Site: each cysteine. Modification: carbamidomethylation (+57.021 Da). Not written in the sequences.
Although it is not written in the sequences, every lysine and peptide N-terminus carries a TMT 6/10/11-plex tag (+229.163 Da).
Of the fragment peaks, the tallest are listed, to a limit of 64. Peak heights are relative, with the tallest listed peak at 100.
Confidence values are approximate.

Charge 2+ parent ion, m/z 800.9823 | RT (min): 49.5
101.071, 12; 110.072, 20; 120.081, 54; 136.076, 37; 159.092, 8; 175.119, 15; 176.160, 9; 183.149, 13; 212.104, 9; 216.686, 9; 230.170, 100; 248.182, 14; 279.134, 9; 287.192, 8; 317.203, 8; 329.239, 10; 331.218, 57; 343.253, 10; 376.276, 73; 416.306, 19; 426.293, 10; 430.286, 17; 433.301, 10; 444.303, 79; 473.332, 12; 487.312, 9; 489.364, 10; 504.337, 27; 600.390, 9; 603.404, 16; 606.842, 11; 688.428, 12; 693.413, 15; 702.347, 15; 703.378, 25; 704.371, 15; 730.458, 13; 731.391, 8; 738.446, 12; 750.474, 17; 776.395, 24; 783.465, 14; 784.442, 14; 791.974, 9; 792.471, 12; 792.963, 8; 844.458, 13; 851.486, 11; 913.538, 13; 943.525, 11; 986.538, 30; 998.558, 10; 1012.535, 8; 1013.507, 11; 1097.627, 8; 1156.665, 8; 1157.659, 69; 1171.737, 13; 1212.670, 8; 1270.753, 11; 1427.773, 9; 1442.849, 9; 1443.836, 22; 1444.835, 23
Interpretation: TLPFYFVQK [0.99]
Mods: only the fixed ones; Chemical formula: C74[13C]8H123N13[15N]2O17; Theoretical neutral mass: 1599.9430 Da; Precursor error: +4.4 ppm; Bond coverage: 7 of 8; Taxon: Rattus norvegicus; Neutral mass: 1599.950 Da; Residues the ladder does not order: P3-F4
Fragment matches: 101.071 (immonium Q); 120.081 (immonium F); 136.076 (immonium Y); 230.170 (intact tag); 331.218 (b1); 376.276 (y1); 416.306 (a2); 426.293 (b2-H2O); 444.303 (b2); 487.312 (y2-NH3); 504.337 (y2); 603.404 (y3); 688.428 (b4); 750.474 (y4); 791.974 (precursor-H2O++); 792.471 (precursor-NH3++); 851.486 (b5); 913.538 (y5); 998.558 (b6); 1097.627 (b7); 1157.659 (y7); 1270.753 (y8)

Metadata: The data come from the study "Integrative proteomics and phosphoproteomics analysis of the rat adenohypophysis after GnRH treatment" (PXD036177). The sample material stems from Rattus norvegicus. Experimental condition: material: adenohypophysis; multiplexed conditions: negative control and GnRH (gonadorelin) treated. Enzyme used for proteolysis: trypsin. MS/MS on Q Exactive HF, fragmentation by HCD.